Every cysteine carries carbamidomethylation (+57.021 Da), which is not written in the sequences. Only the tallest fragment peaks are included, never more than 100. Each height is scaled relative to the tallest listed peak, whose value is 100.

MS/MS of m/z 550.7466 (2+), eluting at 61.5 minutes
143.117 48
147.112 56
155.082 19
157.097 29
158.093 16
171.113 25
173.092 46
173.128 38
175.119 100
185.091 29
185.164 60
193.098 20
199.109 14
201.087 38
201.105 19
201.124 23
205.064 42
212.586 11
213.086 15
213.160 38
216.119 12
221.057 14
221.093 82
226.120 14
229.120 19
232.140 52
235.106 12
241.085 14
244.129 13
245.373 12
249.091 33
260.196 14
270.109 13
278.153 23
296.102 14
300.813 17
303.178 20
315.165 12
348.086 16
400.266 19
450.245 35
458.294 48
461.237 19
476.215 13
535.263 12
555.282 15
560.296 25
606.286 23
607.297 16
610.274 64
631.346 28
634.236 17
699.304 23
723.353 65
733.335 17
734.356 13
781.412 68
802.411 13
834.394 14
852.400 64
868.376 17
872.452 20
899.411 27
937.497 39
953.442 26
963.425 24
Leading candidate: M(ox)TELCFQR (confidence 99%)
Modifications: oxidation on M1 | Chemical formula: C45H73N13O15S2 | Monoisotopic mass: 1099.4791 Da | Precursor mass error: -0.4 ppm | Backbone bonds with an ion: 7 of 7 | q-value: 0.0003 | Residues the ladder does not order: none
Interpreted peaks: {"y1": 175.119, "y2": 303.178, "y3": 450.245, "y4": 610.274, "y5": 723.353, "y6": 852.400, "y7": 953.442, "b2": 249.091, "y1-NH3": 158.093, "y6-H2O": 834.394, "b2-CH4SO": 185.091, "a2": 221.093}

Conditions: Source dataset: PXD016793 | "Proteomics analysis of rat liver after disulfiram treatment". Taxonomy: Rattus norvegicus. Sample conditions: strain: Sprague-Dawley; material: liver; treatment: none (standard diet alone); dose: 0 mg/kg body weight; medium: standard diet; time: 12 weeks. Digest: trypsin. The spectra come from Q Exactive, and fragmentation was by HCD.